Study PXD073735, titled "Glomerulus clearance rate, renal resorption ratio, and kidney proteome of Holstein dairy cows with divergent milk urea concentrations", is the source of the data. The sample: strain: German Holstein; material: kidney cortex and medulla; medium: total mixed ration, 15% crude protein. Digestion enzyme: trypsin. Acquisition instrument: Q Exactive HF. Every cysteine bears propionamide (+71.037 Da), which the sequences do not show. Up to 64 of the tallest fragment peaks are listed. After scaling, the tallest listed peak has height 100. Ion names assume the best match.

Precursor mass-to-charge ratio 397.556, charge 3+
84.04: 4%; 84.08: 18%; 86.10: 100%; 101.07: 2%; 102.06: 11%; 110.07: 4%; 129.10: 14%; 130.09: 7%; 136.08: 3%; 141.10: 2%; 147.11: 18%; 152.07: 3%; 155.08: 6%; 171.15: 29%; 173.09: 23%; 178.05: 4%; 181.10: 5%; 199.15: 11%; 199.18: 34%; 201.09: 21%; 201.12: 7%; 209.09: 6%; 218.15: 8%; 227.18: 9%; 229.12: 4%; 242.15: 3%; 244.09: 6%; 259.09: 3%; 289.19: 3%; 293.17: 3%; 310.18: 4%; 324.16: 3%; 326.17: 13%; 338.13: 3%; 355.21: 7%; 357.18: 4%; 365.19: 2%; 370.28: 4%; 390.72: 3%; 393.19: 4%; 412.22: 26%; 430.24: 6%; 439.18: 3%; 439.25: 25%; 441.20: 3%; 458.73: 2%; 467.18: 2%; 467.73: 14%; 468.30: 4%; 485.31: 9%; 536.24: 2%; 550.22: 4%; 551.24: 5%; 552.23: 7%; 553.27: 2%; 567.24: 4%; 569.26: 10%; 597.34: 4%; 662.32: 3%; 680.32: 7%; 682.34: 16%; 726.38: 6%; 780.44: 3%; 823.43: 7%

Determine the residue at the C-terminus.
Lysine, written K.

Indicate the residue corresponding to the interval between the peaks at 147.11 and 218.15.
The residue mass of alanine (A) is 71.04, which matches the gap of 71.04.

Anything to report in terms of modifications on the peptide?
No modification to report.

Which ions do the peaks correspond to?
| m/z | ion |
|---|---|
| 84.04 | imm(E-H2O) |
| 84.08 | imm(K-NH3) |
| 86.10 | imm(L/I) |
| 102.06 | imm(E) |
| 110.07 | imm(H) |
| 129.10 | y1-H2O |
| 130.09 | y1-NH3 |
| 147.11 | y1 |
| 155.08 | internal-PG |
| 173.09 | a2 |
| 201.09 | b2 |
| 201.12 | y2-NH3 |
| 218.15 | y2 |
| 242.15 | internal-VAA |
| 289.19 | y3 |
| 293.17 | y9^3 |
| 390.72 | y8^2 |
| 393.19 | internal-PGTH |
| 430.24 | y9-H2O^2 |
| 439.25 | y9^2 |
| 485.31 | y5 |
| 780.44 | y8 |

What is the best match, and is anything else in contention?
AELPGTHPVAAK 99%